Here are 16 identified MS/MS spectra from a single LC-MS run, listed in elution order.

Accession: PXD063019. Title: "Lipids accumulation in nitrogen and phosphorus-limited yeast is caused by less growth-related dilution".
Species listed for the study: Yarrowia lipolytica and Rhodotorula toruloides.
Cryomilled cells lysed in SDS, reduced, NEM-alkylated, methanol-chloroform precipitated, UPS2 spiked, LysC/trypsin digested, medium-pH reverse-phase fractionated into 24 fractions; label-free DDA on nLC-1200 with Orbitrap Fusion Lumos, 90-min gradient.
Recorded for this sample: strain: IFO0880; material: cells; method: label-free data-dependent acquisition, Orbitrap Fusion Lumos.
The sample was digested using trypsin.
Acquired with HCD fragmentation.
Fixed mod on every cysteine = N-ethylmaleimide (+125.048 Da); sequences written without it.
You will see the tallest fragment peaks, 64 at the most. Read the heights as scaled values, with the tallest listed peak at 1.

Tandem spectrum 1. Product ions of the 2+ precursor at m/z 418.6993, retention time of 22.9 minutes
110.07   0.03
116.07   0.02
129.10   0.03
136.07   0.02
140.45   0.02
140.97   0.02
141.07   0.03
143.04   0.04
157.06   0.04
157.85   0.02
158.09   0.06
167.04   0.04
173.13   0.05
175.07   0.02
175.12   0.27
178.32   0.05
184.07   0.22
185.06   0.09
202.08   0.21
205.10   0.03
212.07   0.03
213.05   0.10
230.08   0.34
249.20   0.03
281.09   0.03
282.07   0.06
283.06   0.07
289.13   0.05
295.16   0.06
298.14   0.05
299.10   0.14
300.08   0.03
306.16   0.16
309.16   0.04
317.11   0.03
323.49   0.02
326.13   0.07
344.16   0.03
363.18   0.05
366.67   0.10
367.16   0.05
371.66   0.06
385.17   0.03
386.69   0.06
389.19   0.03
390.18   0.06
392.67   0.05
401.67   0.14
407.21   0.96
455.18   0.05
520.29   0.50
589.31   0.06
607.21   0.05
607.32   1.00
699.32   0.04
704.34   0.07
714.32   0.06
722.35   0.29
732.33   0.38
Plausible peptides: {"NDSITMR": "confident"}
Modifications: none
Calculated monoisotopic mass: 835.3858 Da
Fragment matches:
  175.12 y1
  306.16 y2
  407.21 y3
  520.29 y4
  607.32 y5
  722.35 y6
  230.08 b2
  317.11 b3
  158.09 y1-NH3
  289.13 y2-NH3
  389.19 y3-H2O
  390.18 y3-NH3
  589.31 y5-H2O
  295.16 y5-H2O++
  704.34 y6-H2O
  212.07 b2-H2O
  213.05 b2-NH3
  299.10 b3-H2O
  300.08 b3-NH3
  202.08 a2

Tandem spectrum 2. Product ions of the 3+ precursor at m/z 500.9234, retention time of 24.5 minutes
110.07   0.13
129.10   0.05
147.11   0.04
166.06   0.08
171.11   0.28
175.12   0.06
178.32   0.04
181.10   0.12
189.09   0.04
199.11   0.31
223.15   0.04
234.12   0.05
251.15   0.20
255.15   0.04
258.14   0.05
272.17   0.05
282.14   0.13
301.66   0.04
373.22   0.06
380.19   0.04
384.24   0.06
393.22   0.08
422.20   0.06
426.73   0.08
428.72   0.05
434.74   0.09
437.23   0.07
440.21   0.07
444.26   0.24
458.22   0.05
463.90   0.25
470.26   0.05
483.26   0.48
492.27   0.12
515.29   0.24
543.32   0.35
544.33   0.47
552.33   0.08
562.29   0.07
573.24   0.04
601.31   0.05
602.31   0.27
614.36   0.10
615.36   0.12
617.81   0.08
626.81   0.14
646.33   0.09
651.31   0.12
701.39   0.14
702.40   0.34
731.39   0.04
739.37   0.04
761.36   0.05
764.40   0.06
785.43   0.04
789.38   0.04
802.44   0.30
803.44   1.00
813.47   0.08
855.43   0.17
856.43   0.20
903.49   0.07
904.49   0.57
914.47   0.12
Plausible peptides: {"VRQPASTDMAATPR": "fairly confident"}
Modifications: none
Calculated monoisotopic mass: 1499.7515 Da
Fragment matches:
  175.12 y1
  272.17 y2
  373.22 y3
  444.26 y4
  515.29 y5
  646.33 y6
  761.36 y7
  384.24 b3
  552.33 b5
  855.43 b8
  255.15 y2-NH3

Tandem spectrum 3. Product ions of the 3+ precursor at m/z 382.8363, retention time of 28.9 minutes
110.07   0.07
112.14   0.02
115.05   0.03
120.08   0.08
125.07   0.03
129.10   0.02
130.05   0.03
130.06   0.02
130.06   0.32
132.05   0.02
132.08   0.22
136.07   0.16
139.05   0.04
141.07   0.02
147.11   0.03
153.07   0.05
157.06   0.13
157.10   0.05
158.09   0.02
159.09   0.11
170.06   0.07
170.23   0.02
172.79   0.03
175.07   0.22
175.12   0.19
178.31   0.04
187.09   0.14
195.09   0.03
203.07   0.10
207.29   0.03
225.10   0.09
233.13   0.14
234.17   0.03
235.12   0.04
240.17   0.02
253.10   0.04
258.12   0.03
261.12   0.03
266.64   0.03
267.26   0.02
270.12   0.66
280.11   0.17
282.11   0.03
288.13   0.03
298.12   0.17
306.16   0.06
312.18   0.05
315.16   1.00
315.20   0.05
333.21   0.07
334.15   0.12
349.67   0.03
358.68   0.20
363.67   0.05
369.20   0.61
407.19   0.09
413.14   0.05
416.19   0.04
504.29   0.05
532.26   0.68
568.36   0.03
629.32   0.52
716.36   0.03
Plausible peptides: {"EWDSPYGHR": "confident"}
Modifications: none
Calculated monoisotopic mass: 1145.4890 Da
Fragment matches:
  175.12 y1
  312.18 y2
  369.20 y3
  532.26 y4
  266.64 y4++
  629.32 y5
  315.16 y5++
  716.36 y6
  358.68 y6++
  416.19 y7++
  158.09 y1-NH3
  258.12 y4-NH3++
  349.67 y6-H2O++
  407.19 y7-H2O++
  298.12 b2-H2O
  413.14 b3-H2O
  288.13 a2
  175.07 int. DS-CO
  195.09 int. GH
  203.07 int. DS
  233.13 int. PY-CO
  261.12 int. PY
  110.07 imm(H)
  136.07 imm(Y)
  159.09 imm(W)

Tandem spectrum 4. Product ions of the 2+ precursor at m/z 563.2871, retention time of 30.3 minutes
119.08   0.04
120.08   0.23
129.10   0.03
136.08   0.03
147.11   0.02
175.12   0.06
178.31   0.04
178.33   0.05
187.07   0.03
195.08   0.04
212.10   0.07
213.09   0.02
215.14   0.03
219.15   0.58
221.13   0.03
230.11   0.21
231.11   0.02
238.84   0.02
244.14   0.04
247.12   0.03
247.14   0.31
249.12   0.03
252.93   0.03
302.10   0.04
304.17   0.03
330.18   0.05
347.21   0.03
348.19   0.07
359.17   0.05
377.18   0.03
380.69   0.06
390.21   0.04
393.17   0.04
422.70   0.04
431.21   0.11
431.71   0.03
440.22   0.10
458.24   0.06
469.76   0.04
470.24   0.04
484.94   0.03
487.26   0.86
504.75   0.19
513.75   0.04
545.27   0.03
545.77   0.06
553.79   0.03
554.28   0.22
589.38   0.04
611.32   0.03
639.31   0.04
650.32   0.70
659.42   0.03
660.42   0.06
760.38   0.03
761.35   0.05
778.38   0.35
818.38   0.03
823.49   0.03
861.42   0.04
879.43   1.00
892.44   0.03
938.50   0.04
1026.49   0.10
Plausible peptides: {"VFTQYPSQR": "confident"}
Modifications: none
Calculated monoisotopic mass: 1124.5615 Da
Species: Rhodotorula toruloides
Fragment matches:
  175.12 y1
  390.21 y3
  487.26 y4
  244.14 y4++
  650.32 y5
  778.38 y6
  879.43 y7
  440.22 y7++
  1026.49 y8
  513.75 y8++
  247.14 b2
  348.19 b3
  639.31 b5
  470.24 y4-NH3
  760.38 y6-H2O
  761.35 y6-NH3
  380.69 y6-H2O++
  861.42 y7-H2O
  431.21 y7-H2O++
  431.71 y7-NH3++
  504.75 y8-H2O++
  330.18 b3-H2O
  458.24 b4-H2O
  219.15 a2
  611.32 a5
  554.28 precursor-H2O++
  212.10 int. TQ-H2O
  221.13 int. FT-CO
  230.11 int. TQ
  231.11 int. FT-H2O
  249.12 int. FT
  359.17 int. FTQ-H2O
  377.18 int. FTQ
  393.17 int. TQY
  120.08 imm(F)
  136.08 imm(Y)

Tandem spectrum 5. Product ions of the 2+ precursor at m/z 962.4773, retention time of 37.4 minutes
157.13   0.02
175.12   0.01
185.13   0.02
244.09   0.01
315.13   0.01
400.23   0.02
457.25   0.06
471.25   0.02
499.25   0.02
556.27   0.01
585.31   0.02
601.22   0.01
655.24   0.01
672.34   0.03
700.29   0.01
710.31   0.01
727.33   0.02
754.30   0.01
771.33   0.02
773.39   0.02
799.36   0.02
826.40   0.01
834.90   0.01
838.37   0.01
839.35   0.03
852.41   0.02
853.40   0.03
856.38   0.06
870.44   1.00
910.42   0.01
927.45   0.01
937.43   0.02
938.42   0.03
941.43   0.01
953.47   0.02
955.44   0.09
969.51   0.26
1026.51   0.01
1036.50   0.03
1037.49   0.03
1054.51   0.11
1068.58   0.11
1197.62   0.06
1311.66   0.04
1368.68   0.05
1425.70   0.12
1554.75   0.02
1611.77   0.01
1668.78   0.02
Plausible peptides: {"ALAGGEGGNEVVPTSQGPQR": "confident"}
Modifications: none
Calculated monoisotopic mass: 1922.9446 Da
Fragment matches:
  175.12 y1
  400.23 y3
  457.25 y4
  585.31 y5
  672.34 y6
  773.39 y7
  870.44 y8
  969.51 y9
  1068.58 y10
  1197.62 y11
  1311.66 y12
  1368.68 y13
  1425.70 y14
  1554.75 y15
  1611.77 y16
  1668.78 y17
  834.90 y17++
  185.13 b2
  499.25 b6
  556.27 b7
  727.33 b9
  856.38 b10
  955.44 b11
  1054.51 b12
  710.31 b9-NH3
  838.37 b10-H2O
  839.35 b10-NH3
  937.43 b11-H2O
  938.42 b11-NH3
  1036.50 b12-H2O
  1037.49 b12-NH3
  157.13 a2
  471.25 a6
  927.45 a11
  1026.51 a12
  953.47 precursor-H2O++
  244.09 int. NE
  315.13 int. AGGE

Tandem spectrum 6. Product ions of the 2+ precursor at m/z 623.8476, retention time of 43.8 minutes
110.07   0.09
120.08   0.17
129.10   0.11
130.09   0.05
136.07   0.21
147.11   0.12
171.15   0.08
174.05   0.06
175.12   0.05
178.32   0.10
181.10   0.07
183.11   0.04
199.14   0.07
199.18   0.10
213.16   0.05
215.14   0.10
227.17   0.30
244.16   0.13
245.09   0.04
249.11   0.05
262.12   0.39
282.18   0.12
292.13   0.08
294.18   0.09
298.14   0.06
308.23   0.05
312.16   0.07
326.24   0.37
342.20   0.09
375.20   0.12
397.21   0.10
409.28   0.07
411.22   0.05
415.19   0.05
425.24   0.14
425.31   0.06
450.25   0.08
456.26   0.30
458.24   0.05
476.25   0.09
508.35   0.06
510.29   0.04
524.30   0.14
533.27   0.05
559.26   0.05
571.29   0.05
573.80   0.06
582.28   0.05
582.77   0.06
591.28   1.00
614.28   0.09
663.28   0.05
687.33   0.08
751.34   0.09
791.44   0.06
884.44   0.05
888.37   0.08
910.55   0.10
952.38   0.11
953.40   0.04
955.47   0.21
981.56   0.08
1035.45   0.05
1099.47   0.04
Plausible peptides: {"AGHALLLDPSPR": "fairly confident"}
Modifications: none
Calculated monoisotopic mass: 1245.6830 Da
Fragment matches:
  175.12 y1
  456.26 y4
  571.29 y5
  910.55 y8
  981.56 y9
  450.25 b5
  791.44 b8
  110.07 imm(H)

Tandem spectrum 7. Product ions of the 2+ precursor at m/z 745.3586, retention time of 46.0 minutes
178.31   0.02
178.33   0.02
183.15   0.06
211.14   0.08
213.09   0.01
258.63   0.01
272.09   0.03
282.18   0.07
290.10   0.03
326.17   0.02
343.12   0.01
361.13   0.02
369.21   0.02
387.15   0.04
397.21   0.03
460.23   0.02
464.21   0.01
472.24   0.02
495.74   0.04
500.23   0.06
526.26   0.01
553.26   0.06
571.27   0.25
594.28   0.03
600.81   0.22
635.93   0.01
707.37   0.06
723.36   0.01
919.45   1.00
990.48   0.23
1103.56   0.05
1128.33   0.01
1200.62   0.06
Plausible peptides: {"SSDPLAPDLSSSASR": "fairly confident"}
Modifications: none
Calculated monoisotopic mass: 1488.7056 Da
Species: Rhodotorula toruloides
Fragment matches:
  594.28 y6
  707.37 y7
  919.45 y9
  460.23 y9++
  990.48 y10
  495.74 y10++
  1103.56 y11
  1200.62 y12
  600.81 y12++
  290.10 b3
  387.15 b4
  500.23 b5
  571.27 b6
  272.09 b3-H2O
  553.26 b6-H2O
  472.24 a5
  183.15 int. PL-CO
  211.14 int. PL
  213.09 int. DP
  282.18 int. PLA
  326.17 int. DPL
  397.21 int. DPLA

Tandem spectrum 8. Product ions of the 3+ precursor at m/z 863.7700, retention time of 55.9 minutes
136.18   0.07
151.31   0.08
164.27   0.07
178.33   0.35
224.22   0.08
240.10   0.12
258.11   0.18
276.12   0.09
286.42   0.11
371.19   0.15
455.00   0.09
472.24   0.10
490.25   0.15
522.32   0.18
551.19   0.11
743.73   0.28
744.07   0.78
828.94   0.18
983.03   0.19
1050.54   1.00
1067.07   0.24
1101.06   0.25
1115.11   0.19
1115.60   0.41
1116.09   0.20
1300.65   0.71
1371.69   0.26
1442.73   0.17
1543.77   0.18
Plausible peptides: {"SSTITPSSATLTAAPSSSHLSIDTTR": "fairly confident"}
Modifications: none
Calculated monoisotopic mass: 2588.2930 Da
Fragment matches:
  1300.65 y12
  1371.69 y13
  1442.73 y14
  1543.77 y15
  828.94 y16++
  1050.54 y21++
  1101.06 y22++
  276.12 b3
  490.25 b5
  258.11 b3-H2O
  371.19 b4-H2O
  472.24 b5-H2O

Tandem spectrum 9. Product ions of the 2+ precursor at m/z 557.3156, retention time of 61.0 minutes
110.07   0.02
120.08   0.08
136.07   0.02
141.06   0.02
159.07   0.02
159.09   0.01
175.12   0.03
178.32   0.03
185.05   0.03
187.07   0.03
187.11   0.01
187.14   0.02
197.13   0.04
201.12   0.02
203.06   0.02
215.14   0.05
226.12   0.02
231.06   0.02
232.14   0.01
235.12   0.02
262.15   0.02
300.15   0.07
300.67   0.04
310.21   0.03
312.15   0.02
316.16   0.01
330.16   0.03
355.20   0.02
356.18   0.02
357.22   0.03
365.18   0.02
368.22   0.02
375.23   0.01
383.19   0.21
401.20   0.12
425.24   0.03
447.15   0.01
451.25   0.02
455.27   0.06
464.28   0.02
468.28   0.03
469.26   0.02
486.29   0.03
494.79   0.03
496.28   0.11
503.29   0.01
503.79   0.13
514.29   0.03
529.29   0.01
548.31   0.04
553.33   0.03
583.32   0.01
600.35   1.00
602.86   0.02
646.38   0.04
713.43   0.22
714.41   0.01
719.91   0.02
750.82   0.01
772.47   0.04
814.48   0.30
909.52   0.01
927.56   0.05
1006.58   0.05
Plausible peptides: {"ADLTLPQLSR": "confident"}
Modifications: none
Calculated monoisotopic mass: 1112.6190 Da
Fragment matches:
  175.12 y1
  262.15 y2
  375.23 y3
  503.29 y4
  600.35 y5
  300.67 y5++
  713.43 y6
  357.22 y6++
  814.48 y7
  927.56 y8
  464.28 y8++
  187.07 b2
  300.15 b3
  401.20 b4
  514.29 b5
  583.32 y5-NH3
  383.19 b4-H2O
  496.28 b5-H2O
  159.07 a2
  486.29 a5
  548.31 precursor-H2O++
  187.14 int. LT-CO
  197.13 int. LT-H2O
  201.12 int. LS
  215.14 int. LT
  226.12 int. PQ
  312.15 int. DLT-H2O
  330.16 int. DLT

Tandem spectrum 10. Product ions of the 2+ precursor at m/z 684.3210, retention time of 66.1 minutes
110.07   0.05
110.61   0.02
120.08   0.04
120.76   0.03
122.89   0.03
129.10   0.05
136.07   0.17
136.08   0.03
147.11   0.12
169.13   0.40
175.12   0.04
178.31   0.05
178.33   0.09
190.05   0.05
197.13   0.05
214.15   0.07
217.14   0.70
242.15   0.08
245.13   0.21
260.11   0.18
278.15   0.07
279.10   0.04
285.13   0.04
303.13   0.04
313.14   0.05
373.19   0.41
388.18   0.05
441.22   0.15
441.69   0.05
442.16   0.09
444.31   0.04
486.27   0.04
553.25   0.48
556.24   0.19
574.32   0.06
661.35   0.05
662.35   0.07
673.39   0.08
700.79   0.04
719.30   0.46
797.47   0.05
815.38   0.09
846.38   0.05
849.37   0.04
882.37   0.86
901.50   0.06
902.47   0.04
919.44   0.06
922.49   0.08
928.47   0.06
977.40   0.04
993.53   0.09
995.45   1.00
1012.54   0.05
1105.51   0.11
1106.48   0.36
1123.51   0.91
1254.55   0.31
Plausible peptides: {"IMQLYYDYMK": "confident"}
Modifications: none
Calculated monoisotopic mass: 1366.6301 Da
Fragment matches:
  147.11 y1
  278.15 y2
  441.22 y3
  556.24 y4
  719.30 y5
  882.37 y6
  441.69 y6++
  995.45 y7
  1123.51 y8
  1254.55 y9
  245.13 b2
  373.19 b3
  486.27 b4
  129.10 y1-H2O
  1106.48 y8-NH3
  553.25 y8-H2O++
  217.14 a2
  214.15 int. QL-CO
  242.15 int. QL
  260.11 int. MQ
  279.10 int. YD
  442.16 int. YYD
  136.07 imm(Y)

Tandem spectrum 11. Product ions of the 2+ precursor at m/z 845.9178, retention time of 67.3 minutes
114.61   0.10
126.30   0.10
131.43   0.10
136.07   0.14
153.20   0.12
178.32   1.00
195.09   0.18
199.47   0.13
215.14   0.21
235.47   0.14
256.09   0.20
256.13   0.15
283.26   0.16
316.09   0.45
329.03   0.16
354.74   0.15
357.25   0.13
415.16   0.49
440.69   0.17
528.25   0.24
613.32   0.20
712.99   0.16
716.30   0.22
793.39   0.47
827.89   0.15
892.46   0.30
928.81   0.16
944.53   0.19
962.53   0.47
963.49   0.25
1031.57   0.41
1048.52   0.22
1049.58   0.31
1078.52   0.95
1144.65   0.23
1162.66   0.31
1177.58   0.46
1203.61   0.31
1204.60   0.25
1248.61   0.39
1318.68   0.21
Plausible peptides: {"EIEAAVDAVTTADVMR": "fairly confident"}
Modifications: none
Calculated monoisotopic mass: 1689.8244 Da
Fragment matches:
  793.39 y7
  892.46 y8
  963.49 y9
  1078.52 y10
  1177.58 y11
  1248.61 y12
  613.32 b6
  215.14 a2

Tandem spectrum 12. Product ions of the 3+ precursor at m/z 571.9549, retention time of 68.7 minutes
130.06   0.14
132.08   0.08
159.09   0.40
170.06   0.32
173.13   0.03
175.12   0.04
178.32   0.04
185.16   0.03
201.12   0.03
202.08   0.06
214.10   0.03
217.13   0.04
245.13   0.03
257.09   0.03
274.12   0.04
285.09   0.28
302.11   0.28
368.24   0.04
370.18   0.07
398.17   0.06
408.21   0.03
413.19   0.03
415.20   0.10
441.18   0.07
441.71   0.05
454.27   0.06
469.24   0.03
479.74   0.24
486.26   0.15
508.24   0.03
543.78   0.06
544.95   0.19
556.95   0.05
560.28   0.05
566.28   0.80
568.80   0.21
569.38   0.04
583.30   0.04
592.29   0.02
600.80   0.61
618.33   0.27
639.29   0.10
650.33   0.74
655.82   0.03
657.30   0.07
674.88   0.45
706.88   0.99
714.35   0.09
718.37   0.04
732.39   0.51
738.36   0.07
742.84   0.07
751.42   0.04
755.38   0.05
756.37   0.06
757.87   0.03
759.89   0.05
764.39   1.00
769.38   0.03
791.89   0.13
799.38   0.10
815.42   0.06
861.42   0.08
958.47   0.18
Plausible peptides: {"WDLVNDRPPLWM(ox)R": "confident"}
Modifications: oxidation on M12
Calculated monoisotopic mass: 1712.8457 Da
Fragment matches:
  175.12 y1
  508.24 y3
  718.37 y5
  815.42 y6
  408.21 y6++
  486.26 y7++
  543.78 y8++
  600.80 y9++
  650.33 y10++
  706.88 y11++
  764.39 y12++
  302.11 b2
  415.20 b3
  454.27 y7-CH4SO++
  568.80 y9-CH4SO++
  592.29 y9-NH3++
  618.33 y10-CH4SO++
  674.88 y11-CH4SO++
  732.39 y12-CH4SO++
  755.38 y12-H2O++
  441.71 b7-NH3++
  274.12 a2
  566.28 precursor-NH3+++
  159.09 imm(W)

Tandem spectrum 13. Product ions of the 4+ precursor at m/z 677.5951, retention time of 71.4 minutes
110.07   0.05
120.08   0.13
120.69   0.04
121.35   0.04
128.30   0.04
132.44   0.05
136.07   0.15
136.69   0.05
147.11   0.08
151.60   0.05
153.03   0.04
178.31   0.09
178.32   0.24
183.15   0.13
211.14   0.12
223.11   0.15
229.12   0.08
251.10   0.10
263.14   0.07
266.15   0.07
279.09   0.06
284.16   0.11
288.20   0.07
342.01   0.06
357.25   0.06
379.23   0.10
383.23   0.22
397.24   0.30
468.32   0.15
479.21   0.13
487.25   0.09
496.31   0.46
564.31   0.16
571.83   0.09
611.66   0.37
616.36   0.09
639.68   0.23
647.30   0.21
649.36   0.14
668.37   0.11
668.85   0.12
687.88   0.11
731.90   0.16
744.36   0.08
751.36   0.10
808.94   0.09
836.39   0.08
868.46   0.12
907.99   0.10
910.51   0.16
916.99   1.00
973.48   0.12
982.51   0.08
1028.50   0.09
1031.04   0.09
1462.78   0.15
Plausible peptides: {"SYVEPAPMPSSVPHVDELGVTSAPLK": "fairly confident"}
Modifications: none
Calculated monoisotopic mass: 2706.3575 Da
Species: Rhodotorula toruloides
Fragment matches:
  147.11 y1
  357.25 y3
  616.36 y6
  1462.78 y14
  731.90 y14++
  868.46 y17++
  916.99 y18++
  611.66 y18+++
  982.51 y19++
  1031.04 y20++
  251.10 b2
  479.21 b4
  647.30 b6
  744.36 b7
  907.99 y18-H2O++
  223.11 a2
  183.15 int. PL-CO
  211.14 int. PL
  263.14 int. YV
  266.15 int. PAP
  284.16 int. SVP
  110.07 imm(H)
  136.07 imm(Y)

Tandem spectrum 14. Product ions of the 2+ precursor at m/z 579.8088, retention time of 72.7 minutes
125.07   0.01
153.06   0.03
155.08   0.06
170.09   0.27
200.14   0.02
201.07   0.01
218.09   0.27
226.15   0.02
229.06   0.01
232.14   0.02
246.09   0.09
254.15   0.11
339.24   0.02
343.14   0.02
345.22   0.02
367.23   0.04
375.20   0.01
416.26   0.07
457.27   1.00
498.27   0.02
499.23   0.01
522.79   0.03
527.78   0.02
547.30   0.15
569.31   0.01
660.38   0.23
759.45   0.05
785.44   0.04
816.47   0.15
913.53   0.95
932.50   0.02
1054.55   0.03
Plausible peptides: {"NMPGVLMALGR": "confident"}
Modifications: none
Calculated monoisotopic mass: 1157.6049 Da
Fragment matches:
  232.14 y2
  345.22 y3
  416.26 y4
  547.30 y5
  660.38 y6
  759.45 y7
  816.47 y8
  913.53 y9
  457.27 y9++
  522.79 y10++
  246.09 b2
  343.14 b3
  499.23 b5
  229.06 b2-NH3
  218.09 a2
  155.08 int. PG
  254.15 int. PGV
  367.23 int. PGVL
  498.27 int. PGVLM
  569.31 int. PGVLMA

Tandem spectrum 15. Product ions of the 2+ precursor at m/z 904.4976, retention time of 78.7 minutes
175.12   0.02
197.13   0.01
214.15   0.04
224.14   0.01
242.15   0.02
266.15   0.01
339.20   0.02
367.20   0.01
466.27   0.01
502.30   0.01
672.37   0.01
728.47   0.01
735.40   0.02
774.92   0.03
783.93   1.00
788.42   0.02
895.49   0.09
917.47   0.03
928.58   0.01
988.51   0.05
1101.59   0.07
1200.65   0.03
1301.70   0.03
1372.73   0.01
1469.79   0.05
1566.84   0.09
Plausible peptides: {"QLPPATVLAESQAVLDR": "confident"}
Modifications: none
Calculated monoisotopic mass: 1806.9840 Da
Fragment matches:
  175.12 y1
  502.30 y4
  788.42 y7
  917.47 y8
  988.51 y9
  1101.59 y10
  1200.65 y11
  1301.70 y12
  1372.73 y13
  1469.79 y14
  735.40 y14++
  1566.84 y15
  783.93 y15++
  242.15 b2
  339.20 b3
  774.92 y15-H2O++
  224.14 b2-H2O
  214.15 a2
  895.49 precursor-H2O++
  266.15 int. PPA
  367.20 int. PPAT
  466.27 int. PPATV

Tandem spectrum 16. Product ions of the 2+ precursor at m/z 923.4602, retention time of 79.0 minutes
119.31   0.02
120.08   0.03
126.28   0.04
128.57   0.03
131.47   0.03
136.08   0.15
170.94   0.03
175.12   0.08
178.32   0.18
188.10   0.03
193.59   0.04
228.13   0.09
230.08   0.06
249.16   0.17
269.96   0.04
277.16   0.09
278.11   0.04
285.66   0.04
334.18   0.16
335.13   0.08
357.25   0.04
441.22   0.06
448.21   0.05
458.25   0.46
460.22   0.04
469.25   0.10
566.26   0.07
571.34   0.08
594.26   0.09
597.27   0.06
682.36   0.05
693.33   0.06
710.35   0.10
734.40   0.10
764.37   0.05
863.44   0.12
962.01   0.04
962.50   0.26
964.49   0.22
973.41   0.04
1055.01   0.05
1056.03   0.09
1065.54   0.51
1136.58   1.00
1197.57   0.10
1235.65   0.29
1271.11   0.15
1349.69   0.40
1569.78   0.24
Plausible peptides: {"LYGYNVATTEYLPWR": "confident"}
Modifications: none
Calculated monoisotopic mass: 1844.9097 Da
Fragment matches:
  175.12 y1
  458.25 y3
  571.34 y4
  734.40 y5
  863.44 y6
  964.49 y7
  1065.54 y8
  1136.58 y9
  1235.65 y10
  1349.69 y11
  1569.78 y13
  277.16 b2
  334.18 b3
  710.35 b6
  441.22 y3-NH3
  594.26 b5-NH3
  693.33 b6-NH3
  764.37 b7-NH3
  249.16 a2
  682.36 a6
  278.11 int. YN
  335.13 int. GYN
  136.08 imm(Y)